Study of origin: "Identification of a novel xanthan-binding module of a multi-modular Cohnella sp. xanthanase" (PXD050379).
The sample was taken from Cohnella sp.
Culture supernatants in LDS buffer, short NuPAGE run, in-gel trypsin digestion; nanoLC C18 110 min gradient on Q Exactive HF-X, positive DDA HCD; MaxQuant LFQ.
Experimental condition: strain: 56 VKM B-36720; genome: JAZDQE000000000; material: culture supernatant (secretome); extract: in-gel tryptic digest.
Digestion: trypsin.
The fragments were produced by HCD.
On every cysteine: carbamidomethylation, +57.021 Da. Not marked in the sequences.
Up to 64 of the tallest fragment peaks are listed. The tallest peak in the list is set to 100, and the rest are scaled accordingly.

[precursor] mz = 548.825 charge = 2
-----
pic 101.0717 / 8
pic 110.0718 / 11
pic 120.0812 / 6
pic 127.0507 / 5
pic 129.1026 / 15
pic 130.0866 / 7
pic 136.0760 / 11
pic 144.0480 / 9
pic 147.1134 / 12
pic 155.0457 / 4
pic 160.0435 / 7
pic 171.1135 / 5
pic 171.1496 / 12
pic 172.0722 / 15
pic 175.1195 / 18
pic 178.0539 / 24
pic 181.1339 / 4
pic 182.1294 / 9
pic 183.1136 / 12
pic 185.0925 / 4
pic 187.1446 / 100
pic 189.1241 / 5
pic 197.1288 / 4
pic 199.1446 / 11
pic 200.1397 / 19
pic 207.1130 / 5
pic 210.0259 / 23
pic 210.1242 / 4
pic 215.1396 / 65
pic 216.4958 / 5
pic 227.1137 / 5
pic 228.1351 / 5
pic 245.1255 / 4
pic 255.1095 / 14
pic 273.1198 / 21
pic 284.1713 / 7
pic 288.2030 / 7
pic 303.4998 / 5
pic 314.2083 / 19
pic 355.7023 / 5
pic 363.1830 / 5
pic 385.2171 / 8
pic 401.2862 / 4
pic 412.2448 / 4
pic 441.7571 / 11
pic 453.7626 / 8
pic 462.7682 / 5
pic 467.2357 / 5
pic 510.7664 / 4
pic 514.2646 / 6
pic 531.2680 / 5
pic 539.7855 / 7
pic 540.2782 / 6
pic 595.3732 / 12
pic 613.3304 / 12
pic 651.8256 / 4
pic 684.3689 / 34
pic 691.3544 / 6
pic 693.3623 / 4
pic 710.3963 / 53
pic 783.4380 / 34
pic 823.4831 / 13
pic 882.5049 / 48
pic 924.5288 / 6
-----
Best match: TIVVAVETHK
Certainty: 99%
PTMs: none
Calculated mass: 1095.6288 Da
Backbone bonds with an ion: 8 of 9
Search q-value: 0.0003
Protein match: Small ribosomal subunit protein uS17 (rpsQ, A0ABT6T992)
Location: 22-31
Measured neutral mass: 1095.635 Da
Residues the ladder does not order: T1-I2
Peaks accounted for: imm. H at 110.0718, y(1)-H2O at 129.1026, y(1)-NH3 at 130.0866, y(1) at 147.1134, VA internal at 171.1135, VV-CO internal at 171.1496, a(2) at 187.1446, b(2)-H2O at 197.1288, VV internal at 199.1446, b(2) at 215.1396, y(2) at 284.1713, b(3) at 314.2083, y(3) at 385.2171, y(8)++ at 441.7571, y(4) at 514.2646, y(5) at 613.3304, y(6) at 684.3689, y(7) at 783.4380, y(8) at 882.5049